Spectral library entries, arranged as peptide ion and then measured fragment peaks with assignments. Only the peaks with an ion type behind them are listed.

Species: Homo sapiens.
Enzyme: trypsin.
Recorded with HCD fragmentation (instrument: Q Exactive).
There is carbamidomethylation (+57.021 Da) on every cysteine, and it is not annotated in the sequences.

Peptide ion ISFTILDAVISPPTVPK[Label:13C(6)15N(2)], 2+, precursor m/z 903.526
120.08 495 Imm-F
137.12 98 y1-H2O+
155.13 127 y1+
173.13 79 a2+
187.14 105 int TI-CO
197.13 87 int VP
199.18 76 int IL-CO
201.12 232 b2+
215.14 109 int TI
227.17 76 int IL
229.12 140 int LD
231.11 90 int FT-H2O
235.11 83 int SF
249.12 68 int FT
252.18 483 y2+
278.15 91 int PPT-H2O
296.16 70 int PPT
300.15 64 int LDA
318.14 285 int SFT-H2O
330.18 116 b3-H2O+
336.15 146 int SFT
342.20 70 int ILD
395.23 311 int ISPP
399.22 71 int LDAV
431.23 536 b4-H2O+
449.24 197 b4+
544.31 159 b5-H2O+
562.32 69 b5+
646.40 999 y6+
733.43 334 y7+
846.52 259 y8+
945.59 174 y9+
1016.63 105 y10+
1131.65 201 y11+
1244.73 280 y12+
Reliability: 99%